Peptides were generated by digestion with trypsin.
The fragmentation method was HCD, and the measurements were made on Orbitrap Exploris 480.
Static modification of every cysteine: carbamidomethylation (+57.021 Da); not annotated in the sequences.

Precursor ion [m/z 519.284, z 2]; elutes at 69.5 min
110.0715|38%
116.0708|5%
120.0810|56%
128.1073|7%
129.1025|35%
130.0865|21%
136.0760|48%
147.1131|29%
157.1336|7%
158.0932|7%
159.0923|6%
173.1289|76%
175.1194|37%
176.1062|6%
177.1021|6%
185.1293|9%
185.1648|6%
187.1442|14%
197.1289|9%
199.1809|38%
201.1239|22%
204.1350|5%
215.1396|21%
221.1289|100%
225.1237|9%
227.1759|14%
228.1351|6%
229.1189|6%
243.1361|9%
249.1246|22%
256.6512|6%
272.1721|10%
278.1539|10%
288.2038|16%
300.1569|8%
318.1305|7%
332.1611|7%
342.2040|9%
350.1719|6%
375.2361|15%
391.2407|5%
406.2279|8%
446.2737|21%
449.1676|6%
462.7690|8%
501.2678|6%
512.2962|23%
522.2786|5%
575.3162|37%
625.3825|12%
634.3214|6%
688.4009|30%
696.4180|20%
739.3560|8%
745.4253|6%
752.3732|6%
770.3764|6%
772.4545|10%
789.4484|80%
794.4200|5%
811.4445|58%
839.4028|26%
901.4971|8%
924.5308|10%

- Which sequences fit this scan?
  TFTLEATVR (prob. 99%)

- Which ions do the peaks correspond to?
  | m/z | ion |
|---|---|
| 120.0810 | imm. F |
| 158.0932 | y1-NH3 |
| 175.1194 | y1 |
| 221.1289 | a2 |
| 249.1246 | b2 |
| 332.1611 | b3-H2O |
| 350.1719 | b3 |
| 375.2361 | y3 |
| 446.2737 | y4 |
| 575.3162 | y5 |
| 688.4009 | y6 |
| 789.4484 | y7 |
Probably mixed in: SLSTEMLMK (2+, m/z 520.26): y1 147.1131, b2 201.1239, y2 278.1539, y3 391.2407, y4 522.2786, y6 752.3732, y7 839.4028